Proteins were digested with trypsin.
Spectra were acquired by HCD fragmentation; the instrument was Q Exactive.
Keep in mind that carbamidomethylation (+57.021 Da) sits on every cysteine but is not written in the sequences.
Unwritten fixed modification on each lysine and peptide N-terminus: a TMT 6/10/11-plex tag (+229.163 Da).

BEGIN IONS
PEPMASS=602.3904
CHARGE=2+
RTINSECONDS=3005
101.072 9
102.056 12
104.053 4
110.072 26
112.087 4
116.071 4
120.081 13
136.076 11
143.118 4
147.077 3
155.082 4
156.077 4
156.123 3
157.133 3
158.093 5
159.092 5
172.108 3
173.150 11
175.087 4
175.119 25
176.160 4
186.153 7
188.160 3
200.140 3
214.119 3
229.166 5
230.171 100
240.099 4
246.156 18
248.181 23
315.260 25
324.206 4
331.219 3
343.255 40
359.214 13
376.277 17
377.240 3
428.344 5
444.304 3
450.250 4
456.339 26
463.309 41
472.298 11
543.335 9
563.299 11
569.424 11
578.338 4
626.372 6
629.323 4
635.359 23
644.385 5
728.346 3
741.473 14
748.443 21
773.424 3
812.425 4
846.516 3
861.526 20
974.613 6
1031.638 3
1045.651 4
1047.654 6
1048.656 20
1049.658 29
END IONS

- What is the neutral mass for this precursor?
  Take the m/z, subtract 1.00728, multiply what remains by 2, and you get 1202.766 Da.

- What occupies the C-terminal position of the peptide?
  Lysine (K).

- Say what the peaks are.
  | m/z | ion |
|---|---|
| 376.277 | y1 +K |
| 463.309 | y2 +S |
| 578.338 | y3 +D |
| 635.359 | y4 +G |
| 748.443 | y5 +L |
| 861.526 | y6 +I |
| 343.255 | b1 +I |
| 456.339 | b2 +I |
| 569.424 | b3 +L |
| 741.473 | b5 +GD |
| 315.260 | a1 |
| 428.344 | a2 |
| 230.171 | cleaved tag |

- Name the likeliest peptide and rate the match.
  - IILGDSK, confident, 99%

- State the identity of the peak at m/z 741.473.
  Peak m/z 741.473 -> b5: the first 5 residues (IILGD), charge 1+.